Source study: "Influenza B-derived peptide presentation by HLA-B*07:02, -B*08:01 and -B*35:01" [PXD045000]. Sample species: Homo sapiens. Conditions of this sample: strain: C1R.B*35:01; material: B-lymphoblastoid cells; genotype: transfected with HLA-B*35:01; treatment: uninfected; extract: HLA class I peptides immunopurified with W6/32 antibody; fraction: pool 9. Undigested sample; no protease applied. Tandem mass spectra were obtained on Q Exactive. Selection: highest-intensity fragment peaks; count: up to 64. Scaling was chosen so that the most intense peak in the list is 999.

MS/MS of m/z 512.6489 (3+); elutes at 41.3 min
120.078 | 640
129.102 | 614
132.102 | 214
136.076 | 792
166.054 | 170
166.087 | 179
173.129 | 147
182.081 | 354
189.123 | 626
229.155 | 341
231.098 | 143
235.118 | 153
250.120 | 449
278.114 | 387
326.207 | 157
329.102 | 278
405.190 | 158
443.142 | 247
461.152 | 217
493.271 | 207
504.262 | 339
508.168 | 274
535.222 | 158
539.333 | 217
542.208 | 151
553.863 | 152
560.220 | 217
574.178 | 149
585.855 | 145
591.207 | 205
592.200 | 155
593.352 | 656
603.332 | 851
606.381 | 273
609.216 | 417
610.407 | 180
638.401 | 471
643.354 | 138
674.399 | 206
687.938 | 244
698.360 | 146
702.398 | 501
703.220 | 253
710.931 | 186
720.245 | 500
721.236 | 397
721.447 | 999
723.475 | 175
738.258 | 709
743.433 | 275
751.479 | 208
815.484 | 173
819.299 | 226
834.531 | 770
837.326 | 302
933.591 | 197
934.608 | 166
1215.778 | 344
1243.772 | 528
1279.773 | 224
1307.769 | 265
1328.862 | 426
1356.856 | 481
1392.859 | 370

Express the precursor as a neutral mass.
The expression (m/z − 1.00728) × 3 evaluates to 1534.925 Da.

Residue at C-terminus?
Proline, symbol P.

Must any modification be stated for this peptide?
Yes: oxidation on M2.

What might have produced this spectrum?
RM(ox)TVVVLKARHLP (prob. 99%)

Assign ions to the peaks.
{"y2": 229.155, "b3": 405.190, "b4": 504.262, "b5-CH4SO": 539.333, "b10++": 585.855, "y5": 593.352, "b5": 603.332, "b6-CH4SO": 638.401, "a6": 674.399, "b6": 702.398, "b12++": 710.931, "y6": 721.447, "b7-CH4SO": 751.479, "b7": 815.484, "y7": 834.531, "y8": 933.591, "b11-CH4SO": 1243.772, "a11": 1279.773, "b11": 1307.769, "b12-CH4SO": 1356.856}

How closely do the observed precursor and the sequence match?
The error is +7.7 ppm relative to the theoretical m/z of 512.6449.

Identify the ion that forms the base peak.
m/z 721.447 represents y6, namely the last 6 residues (KARHLP), charge 1+.

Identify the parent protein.
Synaptotagmin-11 (SYT11, Q9BT88), residues 307 to 319.

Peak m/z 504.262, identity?
The peak at m/z 504.262 belongs to b4, i.e. the first 4 residues (RMTV), charge 1+.